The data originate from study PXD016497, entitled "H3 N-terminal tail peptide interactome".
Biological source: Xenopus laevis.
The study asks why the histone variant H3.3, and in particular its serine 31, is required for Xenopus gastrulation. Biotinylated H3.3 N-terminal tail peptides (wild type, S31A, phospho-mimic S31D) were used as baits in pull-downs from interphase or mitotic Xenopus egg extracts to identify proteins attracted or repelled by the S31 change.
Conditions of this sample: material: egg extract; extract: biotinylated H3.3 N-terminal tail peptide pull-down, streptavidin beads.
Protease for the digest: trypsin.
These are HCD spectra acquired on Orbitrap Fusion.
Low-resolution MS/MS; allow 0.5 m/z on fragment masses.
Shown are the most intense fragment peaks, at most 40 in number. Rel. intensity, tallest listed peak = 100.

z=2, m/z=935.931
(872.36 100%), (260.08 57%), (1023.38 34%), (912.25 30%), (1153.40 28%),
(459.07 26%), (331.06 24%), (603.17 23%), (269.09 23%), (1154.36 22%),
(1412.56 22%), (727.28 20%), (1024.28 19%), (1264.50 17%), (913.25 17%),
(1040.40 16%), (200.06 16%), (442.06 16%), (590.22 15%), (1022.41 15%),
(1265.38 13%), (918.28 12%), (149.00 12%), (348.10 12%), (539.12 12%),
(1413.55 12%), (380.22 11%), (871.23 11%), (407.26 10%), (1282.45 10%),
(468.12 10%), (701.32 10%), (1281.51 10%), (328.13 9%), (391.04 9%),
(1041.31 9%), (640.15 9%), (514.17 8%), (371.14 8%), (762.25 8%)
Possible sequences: {"MQAQMQIQGQSGDAQHL": 0.99}
Formula: C75H123N25O27S2
Explained intensity: 64%
Backbone bonds with an ion: 11 of 16
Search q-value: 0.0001
Observed mass: 1869.847 Da
Annotated peaks: b2 (260.08); y2 (269.09); b3 (331.06); b4-NH3 (442.06); b4 (459.07); y4 (468.12); b5 (590.22); y6 (640.15); b6-NH3 (701.32); y7 (727.28); y9 (912.25); y9 isotope (913.25); y10-H2O (1022.41); y10-NH3 (1023.38); y10-NH3 isotope (1024.28); y10 (1040.40); y10 isotope (1041.31); y11 (1153.40); y11 isotope (1154.36); y12-NH3 (1264.50); y12-NH3 isotope (1265.38); y12 (1281.51); y13 (1412.56); y13 isotope (1413.55)